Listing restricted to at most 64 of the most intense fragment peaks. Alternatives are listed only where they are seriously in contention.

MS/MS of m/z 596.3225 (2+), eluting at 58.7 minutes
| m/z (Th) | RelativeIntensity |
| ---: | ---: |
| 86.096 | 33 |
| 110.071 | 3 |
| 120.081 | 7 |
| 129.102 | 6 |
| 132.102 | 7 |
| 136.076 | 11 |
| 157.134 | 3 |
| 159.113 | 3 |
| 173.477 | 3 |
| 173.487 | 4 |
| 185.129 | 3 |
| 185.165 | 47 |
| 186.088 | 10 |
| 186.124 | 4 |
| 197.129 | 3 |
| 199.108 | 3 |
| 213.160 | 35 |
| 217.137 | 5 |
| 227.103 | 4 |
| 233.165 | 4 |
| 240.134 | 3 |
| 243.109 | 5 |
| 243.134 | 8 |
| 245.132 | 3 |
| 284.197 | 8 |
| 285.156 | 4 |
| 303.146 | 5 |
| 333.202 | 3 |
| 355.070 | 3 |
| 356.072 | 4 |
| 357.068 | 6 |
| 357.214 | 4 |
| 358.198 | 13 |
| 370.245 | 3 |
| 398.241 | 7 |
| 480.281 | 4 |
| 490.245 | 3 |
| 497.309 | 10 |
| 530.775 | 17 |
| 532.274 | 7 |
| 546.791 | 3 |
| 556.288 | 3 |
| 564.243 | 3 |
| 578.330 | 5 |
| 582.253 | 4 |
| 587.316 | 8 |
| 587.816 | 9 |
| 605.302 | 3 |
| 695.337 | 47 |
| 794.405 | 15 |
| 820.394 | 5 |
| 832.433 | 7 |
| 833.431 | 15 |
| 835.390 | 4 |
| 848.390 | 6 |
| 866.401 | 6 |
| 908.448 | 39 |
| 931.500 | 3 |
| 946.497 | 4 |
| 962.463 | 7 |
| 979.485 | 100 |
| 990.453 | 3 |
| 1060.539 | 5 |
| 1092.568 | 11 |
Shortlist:
- VLANVYRDEL (secure)
Modified residues: none
Molecular formula: C53H86N14O17
Calculated mass: 1190.6295 Da
Intensity explained: 74%
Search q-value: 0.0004
Protein match: Transportin-1 (TNPO1, Q92973)
Position in protein: 393-402
Measured neutral mass: 1190.630 Da
Ion assignments:
86.096 Imm-L/I
132.102 y1
136.076 Imm-Y
157.134 LA-CO internal
185.129 LA internal
185.165 a2
186.088 AN internal
213.160 b2
243.134 y2-H2O
284.197 b3
285.156 ANV internal
370.245 a4
398.241 b4
480.281 b5-NH3
490.245 y8++
497.309 b5
530.775 b9++
532.274 y4
546.791 y9++
564.243 YRDE internal
587.316 prec-H2O++
587.816 prec-H2O++ isotope
695.337 y5
794.405 y6
908.448 y7
931.500 b8
962.463 y8-NH3
979.485 y8
1060.539 b9
1092.568 y9

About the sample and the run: The material is from Homo sapiens. The sample: run type: fraction series; strain: SK-N-MC expressing HLA-A*02:01; material: cells; health: Ewing sarcoma; treatment: interferon gamma; dose: 100 IU/mL; time: 24 h; extract: HLA class I peptides (bb7.2 immunoprecipitation); fraction: 10. Protease: none. The measurements used Orbitrap Fusion as the mass spectrometer and HCD for fragmentation.